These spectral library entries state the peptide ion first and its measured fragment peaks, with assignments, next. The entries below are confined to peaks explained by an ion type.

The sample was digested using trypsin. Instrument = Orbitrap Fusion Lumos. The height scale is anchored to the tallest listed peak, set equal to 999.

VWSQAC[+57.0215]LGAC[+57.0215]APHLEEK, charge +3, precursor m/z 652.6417
101.071	41	Q immonium
129.102	52	y(1)-H2O
133.043	112	C(cam) immonium
147.113	56	y(1)
159.091	213	W immonium
198.087	31	int SQ-H2O
204.080	35	int AC[+57.0215]-CO
216.097	273	int SQ
232.075	141	int AC[+57.0215]
235.119	75	int PH
258.161	385	a(2)
274.120	63	int WS
276.155	100	y(2)
286.154	284	b(2)
331.141	61	int C[+57.0215]LG
345.158	30	int AC[+57.0215]L
360.133	57	int QAC[+57.0215]
373.186	52	b(3)
387.186	72	y(3)-H2O
402.181	73	int AC[+57.0215]LG
405.197	79	y(3)
447.164	67	int SQAC[+57.0215]
473.214	72	int WSQA
477.246	49	int PHLE
518.282	136	y(4)
606.289	65	int PHLEE
655.342	108	y(5)
732.311	31	b(6)
734.379	60	y(6)-H2O
752.392	723	y(6)
823.430	230	y(7)
835.883	59	y(15)^2
966.430	67	y(8)-NH3
983.458	393	y(8)
1054.500	192	y(9)
1093.509	40	y(10)-H2O
1111.517	999	y(10)
1224.601	401	y(11)
1384.634	201	y(12)
1455.677	55	y(13)
1456.674	57	y(13) 13C
1566.710	68	y(14)-NH3
Confidence: 99%

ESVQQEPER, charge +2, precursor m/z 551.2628
101.071	105	Q immonium
102.055	47	a(1)
159.113	70	int SV-CO
175.119	198	y(1)
187.107	29	int SV
189.087	91	a(2)
199.071	214	b(2)-H2O
199.107	27	int EP-CO
217.082	134	b(2)
227.102	56	int EP
228.134	145	int VQ
230.113	62	int QE-CO
240.097	144	int QE-H2O
257.124	55	int QQ
258.107	79	int QE
298.139	197	b(3)-H2O
304.162	39	y(2)
315.165	92	int SVQ
355.160	29	int QEP
384.187	98	y(3)-NH3
401.213	971	y(3)
512.243	92	y(4)-H2O
530.256	511	y(4)
554.255	52	b(5)-H2O
640.302	130	y(5)-H2O
641.291	200	y(5)-NH3
658.314	999	y(5)
683.293	29	b(6)-H2O
768.360	429	y(6)-H2O
769.347	480	y(6)-NH3
786.372	950	y(6)
885.441	307	y(7)
972.468	69	y(8)
Confidence: 99%

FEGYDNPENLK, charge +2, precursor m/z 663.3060
102.054	52	E immonium
120.081	999	F immonium
129.102	82	y(1)-H2O
130.086	52	y(1)-NH3
136.076	101	Y immonium
147.113	100	y(1)
193.097	71	int GY-CO
221.092	30	int GY
227.102	40	int PE
230.076	28	int DN
249.123	656	a(2)
260.197	50	y(2)
277.118	311	b(2)
334.139	141	b(3)
341.146	127	int NPE
357.213	35	y(3)-NH3
374.238	116	y(3)
454.229	57	int PENL
503.277	26	y(4)
582.324	31	y(5)-H2O
583.306	50	y(5)-NH3
600.335	493	y(5)
697.350	32	y(6)-NH3
714.378	170	y(6)
829.400	240	y(7)
992.469	71	y(8)
1032.456	54	y(9)-NH3
1049.485	600	y(9)
1178.532	118	y(10)
Confidence: 99%

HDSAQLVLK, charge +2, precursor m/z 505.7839
101.070	26	Q immonium
110.071	655	H immonium
129.102	216	y(1)-H2O
130.086	140	y(1)-NH3
147.113	319	y(1)
242.185	52	y(2)-H2O
253.093	358	b(2)
260.197	353	y(2)
287.134	57	int SAQ
340.125	35	b(3)
359.265	79	y(3)
400.219	78	int SAQL
402.161	72	int DSAQ
411.161	95	b(4)
472.351	40	y(4)
496.777	32	parent-H2O^2
521.207	28	b(5)-H2O
539.220	584	b(5)
624.310	132	a(6)
652.304	846	b(6)
723.373	116	a(7)
733.362	85	b(7)-H2O
751.373	425	b(7)
758.475	225	y(7)
864.455	72	b(8)
873.503	340	y(8)
1010.559	999	parent
Confidence: 99%